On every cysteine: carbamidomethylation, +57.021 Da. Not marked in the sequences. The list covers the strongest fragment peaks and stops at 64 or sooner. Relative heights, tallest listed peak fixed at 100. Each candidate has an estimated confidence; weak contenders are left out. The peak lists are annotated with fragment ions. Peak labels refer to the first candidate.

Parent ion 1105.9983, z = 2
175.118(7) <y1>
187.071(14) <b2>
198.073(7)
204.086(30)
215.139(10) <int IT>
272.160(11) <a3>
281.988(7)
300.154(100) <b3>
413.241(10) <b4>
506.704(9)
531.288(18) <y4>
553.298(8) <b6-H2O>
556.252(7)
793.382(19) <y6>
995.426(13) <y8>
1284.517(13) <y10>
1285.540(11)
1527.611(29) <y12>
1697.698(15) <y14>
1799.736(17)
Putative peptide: DAIITGLNECESDFDQVER
Confidence: 99%
Modified residues: only the fixed ones
Molecular formula: C91H143N25O37S
Theoretical neutral mass: 2209.9797 Da
Share of listed intensity explained: 75%
Order not shown by the fragments: D1-A2, G6-L7, N8-E9, C10-E11, S12-D13, F14-D15, Q16-E18

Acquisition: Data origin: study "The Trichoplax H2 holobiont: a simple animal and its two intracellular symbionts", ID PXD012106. Sample organism: Trichoplax sp. H2. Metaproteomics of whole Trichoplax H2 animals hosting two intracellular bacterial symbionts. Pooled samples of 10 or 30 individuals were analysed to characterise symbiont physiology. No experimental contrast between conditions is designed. Conditions of this sample: material: whole animals. Cleavage enzyme: trypsin. Mass spectrometer: Q Exactive. Fragmentation method: HCD.